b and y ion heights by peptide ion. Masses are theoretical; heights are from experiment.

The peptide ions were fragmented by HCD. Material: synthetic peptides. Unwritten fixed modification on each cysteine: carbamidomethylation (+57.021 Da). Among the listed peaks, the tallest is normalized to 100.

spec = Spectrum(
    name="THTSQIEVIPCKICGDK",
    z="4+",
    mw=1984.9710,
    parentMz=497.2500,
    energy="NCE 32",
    mzs=[489.231, 555.252, 977.454, 797.379, 668.336, 239.114, 880.402, 896.447, 720.371, 545.773, 479.192, 147.113, 592.276, 340.162, 440.704, 659.828, 427.194, 326.490, 595.307, 319.161, 399.193, 278.130, 716.370, 262.140, 334.672, 1090.538],
    intensities=[100, 32, 28, 15, 14, 13, 12, 9, 9, 9, 8, 7, 7, 6, 6, 5, 4, 4, 3, 2, 2, 2, 2, 1, 1, 1],
    annotation=["y_8++", "b_5", "y_8", "b_7", "b_6", "b_2", "y_7", "b_8", "y_6", "y_9++", "y_4", "y_1", "y_5", "b_3", "y_7++", "y_11++", "b_4", "y_8+++", "y_10++", "y_3", "b_7++", "b_5++", "y_12++", "y_2", "b_6++", "y_9"]
)

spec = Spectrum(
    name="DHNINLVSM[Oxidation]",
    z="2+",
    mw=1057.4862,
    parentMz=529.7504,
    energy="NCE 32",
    mzs=[253.085, 166.053, 707.347, 594.263, 367.136, 480.220, 806.408, 806.416, 352.154, 297.635, 579.281, 893.448, 447.227, 692.365, 465.238, 354.177],
    intensities=[100, 45, 43, 34, 22, 17, 12, 12, 4, 2, 2, 1, 1, 1, 1, 1],
    annotation=["y_2", "y_1", "b_6", "b_5", "b_3", "b_4", "y_7", "b_7", "y_3", "b_5++", "y_5", "b_8", "b_8++", "y_6", "y_4", "b_6++"]
)

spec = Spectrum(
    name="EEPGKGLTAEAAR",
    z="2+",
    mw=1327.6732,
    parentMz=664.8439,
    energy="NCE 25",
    mzs=[535.801, 788.426, 1070.595, 600.323, 618.321, 259.092, 458.764, 973.543, 731.405, 317.193, 517.273, 916.521, 711.367, 487.275, 175.119, 446.236, 1012.495, 598.283, 413.167, 541.262, 1154.569, 812.415, 246.156, 356.145, 542.269],
    intensities=[100, 14, 5, 4, 3, 3, 2, 2, 2, 2, 1, 1, 1, 1, 1, 1, 1, 1, 1, 1, 1, 1, 1, 1, 1],
    annotation=["y_11++", "y_8", "y_11", "y_12++", "y_6", "b_2", "y_9++", "y_10", "y_7", "y_3", "y_5", "y_9", "b_7", "y_10++", "y_1", "y_4", "b_10", "b_6", "b_4", "b_5", "b_12", "b_8", "y_2", "b_3", "b_11++"]
)

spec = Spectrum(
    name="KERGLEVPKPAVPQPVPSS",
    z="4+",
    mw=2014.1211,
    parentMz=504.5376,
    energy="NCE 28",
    mzs=[765.444, 290.135, 510.631, 652.888, 467.945, 542.982, 435.594, 106.050, 406.735, 193.082, 701.414, 812.462, 576.005, 863.504, 716.396, 713.394, 519.309, 603.354, 357.201, 455.261, 1037.610, 567.835, 402.572, 651.874, 258.145],
    intensities=[100, 84, 79, 36, 21, 20, 11, 10, 7, 6, 6, 5, 4, 3, 2, 1, 1, 1, 1, 1, 1, 1, 1, 1, 1],
    annotation=["b_14++", "y_3", "b_14+++", "b_12++", "b_13+++", "b_15+++", "b_12+++", "y_1", "b_7++", "y_2", "b_13++", "b_7", "b_16+++", "b_16++", "y_14++", "b_6", "b_9++", "b_11++", "b_6++", "b_8++", "b_9", "b_10++", "b_11+++", "y_13++", "b_2"]
)

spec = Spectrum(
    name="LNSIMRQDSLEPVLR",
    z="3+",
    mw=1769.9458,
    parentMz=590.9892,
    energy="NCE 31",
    mzs=[772.417, 829.438, 484.324, 672.359, 728.901, 228.134, 613.367, 606.838, 242.666, 813.483, 175.119, 315.166, 726.451, 1045.510, 288.203, 1158.594, 387.271, 928.510, 1056.568, 958.477, 1287.636],
    intensities=[100, 54, 44, 31, 17, 15, 13, 10, 9, 7, 7, 5, 5, 4, 3, 3, 3, 1, 1, 1, 1],
    annotation=["y_13++", "y_14++", "y_4", "y_11++", "y_12++", "b_2", "y_5", "y_10++", "y_4++", "y_7", "y_1", "b_3", "y_6", "b_9", "y_2", "b_10", "y_3", "y_8", "y_9", "b_8", "b_11"]
)